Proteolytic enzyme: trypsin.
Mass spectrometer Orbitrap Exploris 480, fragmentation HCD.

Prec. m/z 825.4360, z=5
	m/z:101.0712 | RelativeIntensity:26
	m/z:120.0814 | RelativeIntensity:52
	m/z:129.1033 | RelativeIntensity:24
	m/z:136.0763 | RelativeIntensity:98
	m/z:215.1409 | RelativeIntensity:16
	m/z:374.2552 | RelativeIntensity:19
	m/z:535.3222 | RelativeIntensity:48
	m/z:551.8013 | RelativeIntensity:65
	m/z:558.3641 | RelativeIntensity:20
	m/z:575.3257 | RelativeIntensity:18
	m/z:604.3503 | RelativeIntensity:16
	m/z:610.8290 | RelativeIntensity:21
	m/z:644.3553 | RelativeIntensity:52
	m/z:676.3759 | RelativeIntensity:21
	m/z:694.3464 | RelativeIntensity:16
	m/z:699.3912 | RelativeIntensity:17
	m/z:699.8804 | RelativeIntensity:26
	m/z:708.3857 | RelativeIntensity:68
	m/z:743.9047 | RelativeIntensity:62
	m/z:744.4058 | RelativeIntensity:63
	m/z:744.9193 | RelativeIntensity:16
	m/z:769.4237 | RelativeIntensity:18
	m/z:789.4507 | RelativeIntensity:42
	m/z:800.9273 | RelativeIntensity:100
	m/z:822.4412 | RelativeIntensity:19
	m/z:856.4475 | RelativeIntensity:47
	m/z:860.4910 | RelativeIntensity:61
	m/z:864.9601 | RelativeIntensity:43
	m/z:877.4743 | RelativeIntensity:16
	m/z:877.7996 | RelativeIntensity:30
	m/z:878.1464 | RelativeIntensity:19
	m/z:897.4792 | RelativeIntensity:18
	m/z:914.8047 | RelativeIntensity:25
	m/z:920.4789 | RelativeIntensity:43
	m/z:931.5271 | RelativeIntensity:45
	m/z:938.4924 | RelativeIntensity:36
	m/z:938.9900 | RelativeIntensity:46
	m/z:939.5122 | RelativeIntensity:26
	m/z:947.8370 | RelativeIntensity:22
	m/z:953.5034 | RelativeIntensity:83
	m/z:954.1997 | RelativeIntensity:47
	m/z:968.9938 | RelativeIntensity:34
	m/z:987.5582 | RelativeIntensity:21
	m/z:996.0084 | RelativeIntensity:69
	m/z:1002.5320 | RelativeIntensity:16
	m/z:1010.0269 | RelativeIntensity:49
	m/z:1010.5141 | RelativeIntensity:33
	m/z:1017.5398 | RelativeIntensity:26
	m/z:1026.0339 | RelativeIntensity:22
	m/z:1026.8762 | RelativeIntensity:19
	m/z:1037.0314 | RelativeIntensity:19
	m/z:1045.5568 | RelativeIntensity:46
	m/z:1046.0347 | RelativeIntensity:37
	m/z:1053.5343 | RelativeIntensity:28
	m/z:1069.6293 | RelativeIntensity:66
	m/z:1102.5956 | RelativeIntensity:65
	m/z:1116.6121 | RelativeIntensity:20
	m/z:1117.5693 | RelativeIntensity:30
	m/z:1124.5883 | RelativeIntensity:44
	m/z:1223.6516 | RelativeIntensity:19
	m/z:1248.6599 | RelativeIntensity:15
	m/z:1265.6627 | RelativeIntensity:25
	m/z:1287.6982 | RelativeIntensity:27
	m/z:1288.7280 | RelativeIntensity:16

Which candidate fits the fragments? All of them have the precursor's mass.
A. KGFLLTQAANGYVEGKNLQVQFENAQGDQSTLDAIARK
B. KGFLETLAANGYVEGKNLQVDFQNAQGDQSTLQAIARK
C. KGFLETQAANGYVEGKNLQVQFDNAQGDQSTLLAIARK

Answer: B
The b and y ions that match come to 4 for A, 25 for B and 5 for C.

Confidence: 0.99
Identified fragments: Imm-Q at 101.0712, Imm-F at 120.0814, y1-H2O at 129.1033, Imm-Y at 136.0763, int. TL at 215.1409, y3 at 374.2552, b11++ at 551.8013, y5 at 558.3641, b5 at 575.3257, y12++ at 644.3553, b6 at 676.3759, y13-H2O++ at 699.3912, y13-NH3++ at 699.8804, y13++ at 708.3857, y14++ at 743.9047, y14++ M+1 at 744.4058, b7 at 789.4507, y15++ at 800.9273, y16-NH3++ at 856.4475, b8 at 860.4910, y16++ at 864.9601, y24+++ at 877.4743, y25+++ at 920.4789, b9 at 931.5271, y17++ at 938.4924, y17++ M+1 at 938.9900, b18++ at 953.5034, y18++ at 996.0084, b19++ at 1017.5398, y28+++ at 1026.8762, y19-NH3++ at 1037.0314, b10 at 1045.5568, b11 at 1102.5956, b21++ at 1124.5883, b12 at 1265.6627, y12 at 1287.6982